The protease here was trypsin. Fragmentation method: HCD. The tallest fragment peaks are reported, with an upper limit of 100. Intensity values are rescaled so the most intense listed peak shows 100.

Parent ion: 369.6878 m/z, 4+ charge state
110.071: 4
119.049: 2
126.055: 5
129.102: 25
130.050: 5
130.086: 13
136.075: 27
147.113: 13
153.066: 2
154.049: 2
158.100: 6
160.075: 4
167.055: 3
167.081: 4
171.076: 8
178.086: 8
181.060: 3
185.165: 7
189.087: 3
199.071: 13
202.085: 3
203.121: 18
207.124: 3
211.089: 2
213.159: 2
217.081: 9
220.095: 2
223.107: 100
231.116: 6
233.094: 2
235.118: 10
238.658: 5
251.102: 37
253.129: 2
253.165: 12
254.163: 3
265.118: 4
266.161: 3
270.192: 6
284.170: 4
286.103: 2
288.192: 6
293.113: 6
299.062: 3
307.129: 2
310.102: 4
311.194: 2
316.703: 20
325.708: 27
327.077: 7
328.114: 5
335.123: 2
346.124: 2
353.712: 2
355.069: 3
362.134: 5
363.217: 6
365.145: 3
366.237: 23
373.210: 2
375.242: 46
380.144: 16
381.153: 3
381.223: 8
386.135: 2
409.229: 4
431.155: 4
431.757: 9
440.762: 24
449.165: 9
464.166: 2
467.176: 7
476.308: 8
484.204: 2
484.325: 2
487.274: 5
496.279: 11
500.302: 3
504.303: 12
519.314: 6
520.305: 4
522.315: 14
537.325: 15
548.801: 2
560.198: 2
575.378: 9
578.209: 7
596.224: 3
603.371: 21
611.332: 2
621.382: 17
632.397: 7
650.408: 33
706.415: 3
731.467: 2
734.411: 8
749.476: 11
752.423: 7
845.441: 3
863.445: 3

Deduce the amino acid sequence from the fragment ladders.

Precursor m/z 369.6878 at 4+ works out to 1474.722 Da neutral mass.

y series, read from the C-terminus, beginning at water plus a proton (19.018):
y1 147.113: +128.095 = K
y2 284.170: +137.057 = H
y3 381.223: +97.053 = P
y4 537.325: +156.102 = R
y5 650.408: +113.083 = L/I
y6 749.476: +99.068 = V
Difference between MH+ and the last y ion: 726.25 = residues left unassigned

Beginning at a proton (1.007), read the b ions from the N-terminus:
b2 251.102: +250.095 = a gap (could be S + Y, in either order)
b3 380.144: +129.042 = E
b4 467.176: +87.032 = S
b5 596.224: +129.048 = a mass that would fit E

b 596.224 plus y 749.476 differs from the neutral mass plus two protons by 131.04 = M

What the steps support is {250.095}ES{129.048}MVLRPHK; they leave the rest open. Mass does not tell L from I, so L stands for either.

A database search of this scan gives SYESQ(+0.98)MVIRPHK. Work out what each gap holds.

SY accounts for the 250.095 gap (calc. 250.095).
Q(+0.98) accounts for the 129.048 gap (calc. 129.043).
Its calculated mass is 1474.724 Da, and the precursor gives 1474.722.

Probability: 99%
Peaks accounted for: 110.071 is H immonium, 129.102 is y1-H2O, 130.086 is y1-NH3, 136.075 is Y immonium, 147.113 is y1, 185.165 is internal VI-CO, 189.087 is internal ES-CO, 199.071 is internal ES-H2O, 203.121 is internal MV-CO, 207.124 is internal PH-CO, 213.159 is internal VI, 217.081 is internal ES, 223.107 is a2, 231.116 is internal MV, 233.094 is b2-H2O, 235.118 is internal PH, 251.102 is b2, 254.163 is internal RP, 265.118 is internal YE-CO, 266.161 is y2-H2O, 270.192 is internal IR, 284.170 is y2, 293.113 is internal YE, 325.708 is y5 2+, 328.114 is internal ESQ(+0.98)-H2O, 346.124 is internal ESQ(+0.98), 362.134 is b3-H2O, 375.242 is y6 2+, 380.144 is b3, 381.223 is y3, 440.762 is y7 2+, 449.165 is b4-H2O, 467.176 is b4, 500.302 is internal MVIR, 504.303 is internal IRPH, 519.314 is y4-H2O, 537.325 is y4, 548.801 is y9 2+, 578.209 is b5-H2O, 596.224 is b5, 650.408 is y5, 749.476 is y6